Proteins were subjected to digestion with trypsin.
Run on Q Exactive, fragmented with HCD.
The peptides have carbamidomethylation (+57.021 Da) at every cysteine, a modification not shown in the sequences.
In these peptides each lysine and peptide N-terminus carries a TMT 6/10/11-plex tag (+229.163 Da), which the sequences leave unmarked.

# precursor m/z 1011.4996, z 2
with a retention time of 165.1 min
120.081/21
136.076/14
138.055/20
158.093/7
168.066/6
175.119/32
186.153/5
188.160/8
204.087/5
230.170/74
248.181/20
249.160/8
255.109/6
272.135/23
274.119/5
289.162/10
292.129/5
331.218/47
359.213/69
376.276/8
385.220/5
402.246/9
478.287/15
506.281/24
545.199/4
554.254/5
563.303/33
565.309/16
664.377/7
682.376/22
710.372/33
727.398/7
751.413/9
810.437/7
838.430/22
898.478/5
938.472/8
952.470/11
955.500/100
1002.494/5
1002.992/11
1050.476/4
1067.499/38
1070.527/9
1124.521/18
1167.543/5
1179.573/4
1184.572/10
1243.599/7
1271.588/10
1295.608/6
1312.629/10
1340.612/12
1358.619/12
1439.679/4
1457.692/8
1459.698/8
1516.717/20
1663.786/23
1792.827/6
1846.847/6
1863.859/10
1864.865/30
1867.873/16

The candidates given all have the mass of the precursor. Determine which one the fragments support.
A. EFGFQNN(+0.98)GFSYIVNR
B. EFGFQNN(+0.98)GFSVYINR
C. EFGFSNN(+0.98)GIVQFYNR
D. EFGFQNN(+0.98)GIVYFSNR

Answer: B

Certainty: 0.99
Ion assignments: imm F at 120.081; imm Y at 136.076; y1-NH3 at 158.093; y1 at 175.119; cleaved tag at 230.170; y2-NH3 at 272.135; int(GFS-H2O) at 274.119; y2 at 289.162; int(GFS) at 292.129; a1 at 331.218; b1 at 359.213; y3-NH3 at 385.220; y3 at 402.246; a2 at 478.287; b2 at 506.281; b3 at 563.303; y4 at 565.309; y5 at 664.377; a4 at 682.376; b4 at 710.372; y6 at 751.413; a5 at 810.437; b5 at 838.430; y7 at 898.478; y8-NH3 at 938.472; b6 at 952.470; y8 at 955.500; precursor-H2O++ at 1002.494; precursor-NH3++ at 1002.992; b7-NH3 at 1050.476; b7 at 1067.499; y9 at 1070.527; b8 at 1124.521; y10-NH3 at 1167.543; y10 at 1184.572; a9 at 1243.599; b9 at 1271.588; y11-NH3 at 1295.608; y11 at 1312.629; b10-H2O at 1340.612; b10 at 1358.619; b11-H2O at 1439.679; b11 at 1457.692; y12 at 1459.698; y13 at 1516.717; y14 at 1663.786